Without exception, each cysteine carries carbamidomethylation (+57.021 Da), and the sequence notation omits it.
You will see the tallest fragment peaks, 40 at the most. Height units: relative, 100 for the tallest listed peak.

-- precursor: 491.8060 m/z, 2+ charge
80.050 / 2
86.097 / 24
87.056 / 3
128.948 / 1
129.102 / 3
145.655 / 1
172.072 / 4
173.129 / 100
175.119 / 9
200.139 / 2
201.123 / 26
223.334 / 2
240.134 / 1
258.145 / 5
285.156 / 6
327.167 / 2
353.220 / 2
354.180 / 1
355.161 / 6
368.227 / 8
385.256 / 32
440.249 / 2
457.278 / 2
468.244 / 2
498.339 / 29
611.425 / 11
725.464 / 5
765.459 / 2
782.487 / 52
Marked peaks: 175.119 [y1] | 385.256 [y3] | 498.339 [y4] | 611.425 [y5] | 725.464 [y6] | 782.487 [y7] | 201.123 [b2] | 258.145 [b3] | 368.227 [y3-NH3] | 765.459 [y7-NH3] | 240.134 [b3-H2O] | 354.180 [b4-H2O] | 355.161 [b4-NH3] | 468.244 [b5-NH3] | 173.129 [a2] | 172.072 [internal-GN] | 285.156 [internal-LGN] | 86.097 [immonium L/I] | 87.056 [immonium N]
Rank 1: SLGNIIPLR [high, 99%]
PTMs: none | Calculated monoisotopic mass: 981.5971 Da | Error: +0.3 ppm | Share of listed intensity explained: 95% | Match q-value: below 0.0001 | Protein: Leucine--tRNA ligase (leuS, A0A060HQ85) | Species: Nitrososphaera viennensis | Measured neutral mass: 981.597 Da | Stretches of unproven order: S1-L2, P7-L8

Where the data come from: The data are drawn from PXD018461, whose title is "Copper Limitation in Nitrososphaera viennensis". Sample origin: Nitrososphaera viennensis EN76. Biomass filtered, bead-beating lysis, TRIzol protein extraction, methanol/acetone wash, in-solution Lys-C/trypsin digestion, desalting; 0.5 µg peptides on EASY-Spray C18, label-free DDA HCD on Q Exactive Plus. The peptides come from proteins digested with trypsin. MS/MS acquired on Q Exactive Plus. Where isotope peaks gave a fragment's charge, it was converted to its singly charged m/z.